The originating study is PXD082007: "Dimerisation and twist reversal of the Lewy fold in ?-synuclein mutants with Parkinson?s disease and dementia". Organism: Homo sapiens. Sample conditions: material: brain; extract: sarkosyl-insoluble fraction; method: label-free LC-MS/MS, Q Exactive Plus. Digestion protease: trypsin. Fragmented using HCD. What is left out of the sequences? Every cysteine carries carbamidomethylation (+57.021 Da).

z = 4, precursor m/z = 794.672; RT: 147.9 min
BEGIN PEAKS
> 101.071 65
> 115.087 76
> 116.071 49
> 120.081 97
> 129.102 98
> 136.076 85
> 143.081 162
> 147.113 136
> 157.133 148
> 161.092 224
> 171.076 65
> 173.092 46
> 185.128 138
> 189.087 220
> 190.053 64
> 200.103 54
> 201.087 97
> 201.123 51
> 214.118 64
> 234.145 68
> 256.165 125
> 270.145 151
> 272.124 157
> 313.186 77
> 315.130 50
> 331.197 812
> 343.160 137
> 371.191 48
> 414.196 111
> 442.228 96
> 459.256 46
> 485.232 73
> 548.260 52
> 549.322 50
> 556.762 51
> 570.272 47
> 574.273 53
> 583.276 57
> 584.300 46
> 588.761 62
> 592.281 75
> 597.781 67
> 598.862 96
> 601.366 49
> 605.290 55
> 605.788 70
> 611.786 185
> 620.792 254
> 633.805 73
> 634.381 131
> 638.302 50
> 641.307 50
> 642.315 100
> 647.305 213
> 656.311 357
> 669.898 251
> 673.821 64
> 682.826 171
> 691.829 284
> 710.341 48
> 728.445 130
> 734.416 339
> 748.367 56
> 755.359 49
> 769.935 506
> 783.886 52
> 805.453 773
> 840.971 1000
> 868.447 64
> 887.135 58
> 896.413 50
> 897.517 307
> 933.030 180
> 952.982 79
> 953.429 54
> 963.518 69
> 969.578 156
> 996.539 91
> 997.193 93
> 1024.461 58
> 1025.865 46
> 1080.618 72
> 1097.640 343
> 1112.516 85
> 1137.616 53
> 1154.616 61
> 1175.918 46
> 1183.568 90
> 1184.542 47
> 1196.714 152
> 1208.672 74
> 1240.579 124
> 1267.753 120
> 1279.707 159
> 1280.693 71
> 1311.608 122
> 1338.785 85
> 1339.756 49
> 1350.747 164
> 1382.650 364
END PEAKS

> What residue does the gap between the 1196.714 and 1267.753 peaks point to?
The separation is 71.039, consistent with alanine (A) at residue mass 71.037.

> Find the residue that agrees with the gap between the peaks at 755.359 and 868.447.
The gap comes to 113.088. The residue that fits is leucine or isoleucine (L/I), residue mass 113.084.

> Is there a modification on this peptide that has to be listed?
No modification to report.

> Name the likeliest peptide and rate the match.
TSVTQTHLEDAGAAIAAAEAAVQQLRIQPSK [0.99]

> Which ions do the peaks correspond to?
147.113 y(1) | 234.145 y(2) | 331.197 y(3) | 459.256 y(4) | 728.445 y(6) | 969.578 y(8) | 1097.640 y(9) | 549.322 y(9)^2 | 1196.714 y(10) | 598.862 y(10)^2 | 1267.753 y(11) | 634.381 y(11)^2 | 1338.785 y(12) | 669.898 y(12)^2 | 734.416 y(13)^2 | 769.935 y(14)^2 | 805.453 y(15)^2 | 840.971 y(16)^2 | 897.517 y(17)^2 | 933.030 y(18)^2 | 1154.616 y(23)^2 | 887.135 y(26)^3 | 963.518 y(28)^3 | 996.539 y(29)^3 | 189.087 b(2) | 755.359 b(7) | 868.447 b(8) | 1112.516 b(10) | 556.762 b(10)^2 | 1183.568 b(11) | 592.281 b(11)^2 | 1240.579 b(12) | 620.792 b(12)^2 | 1311.608 b(13) | 656.311 b(13)^2 | 1382.650 b(14) | 691.829 b(14)^2 | 748.367 b(15)^2 | 783.886 b(16)^2 | 129.102 y(1)-H2O | 313.186 y(3)-H2O | 442.228 y(4)-NH3 | 1080.618 y(9)-NH3 | 171.076 b(2)-H2O | 270.145 b(3)-H2O | 371.191 b(4)-H2O | 548.260 b(10)-NH3^2 | 583.276 b(11)-H2O^2 | 611.786 b(12)-H2O^2 | 647.305 b(13)-H2O^2 | 682.826 b(14)-H2O^2 | 161.092 a(2) | 115.087 AA-CO internal | 143.081 AA internal | 157.133 AI-CO internal | 173.092 AE-CO internal | 185.128 AI internal | 200.103 AGA internal | 201.087 AE internal | 201.123 VT internal | 214.118 AAA internal | 256.165 AAI internal | 272.124 AAE internal | 315.130 DAGA internal | 343.160 AAAE internal | 101.071 immonium Q